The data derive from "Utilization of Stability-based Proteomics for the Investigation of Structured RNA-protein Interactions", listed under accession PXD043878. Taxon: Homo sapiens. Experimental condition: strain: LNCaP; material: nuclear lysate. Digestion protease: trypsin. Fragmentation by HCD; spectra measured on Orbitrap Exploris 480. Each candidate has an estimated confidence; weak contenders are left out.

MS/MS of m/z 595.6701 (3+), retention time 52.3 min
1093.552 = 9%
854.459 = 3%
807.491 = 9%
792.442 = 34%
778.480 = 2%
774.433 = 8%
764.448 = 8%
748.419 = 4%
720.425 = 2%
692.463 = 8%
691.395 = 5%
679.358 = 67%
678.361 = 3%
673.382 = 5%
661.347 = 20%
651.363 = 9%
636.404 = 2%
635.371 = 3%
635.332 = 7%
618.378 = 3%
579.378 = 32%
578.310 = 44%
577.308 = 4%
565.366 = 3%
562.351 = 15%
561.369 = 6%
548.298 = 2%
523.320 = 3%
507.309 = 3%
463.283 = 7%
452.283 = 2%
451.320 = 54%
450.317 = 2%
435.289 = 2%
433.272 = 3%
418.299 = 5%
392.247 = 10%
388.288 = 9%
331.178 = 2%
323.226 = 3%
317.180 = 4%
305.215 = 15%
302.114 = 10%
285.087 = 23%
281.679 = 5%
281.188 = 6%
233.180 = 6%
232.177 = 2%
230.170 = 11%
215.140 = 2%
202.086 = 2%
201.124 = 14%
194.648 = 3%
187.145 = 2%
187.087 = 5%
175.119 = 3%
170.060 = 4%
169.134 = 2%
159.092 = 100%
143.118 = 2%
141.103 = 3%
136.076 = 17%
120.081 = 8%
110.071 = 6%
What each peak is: {"y1 +K[+304.2071]": 451.320, "y2 +Q": 579.378, "y3 +I": 692.463, "y4 +D": 807.491, "b1 +[+304.2071]-S": 392.247, "b2 +A": 463.283, "b3 +D": 578.310, "b4 +T": 679.358, "b5 +L": 792.442, "b7 +WD": 1093.552, "y2-H2O": 561.369, "y2-NH3": 562.351, "y2-NH3++": 281.679, "b4-H2O": 661.347, "b5-H2O": 774.433, "a2": 435.289, "a4": 651.363, "a5": 764.448, "internal TL-CO": 187.145, "internal TL": 215.140, "internal WD": 302.114, "immonium W": 159.092, "whole tag": 305.215}
What it could be: {"[+304.2071]-SADTLWDIQK[+304.2071]": "99%"}
Formula: C68[13C]14H131N15[15N]4O24 | Precursor mass error: -4.5 ppm | Cleavages seen: 9 of 9 | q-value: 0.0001 | Taxon: Homo sapiens | Observed mass: 1783.988 Da | Stretches of unproven order: none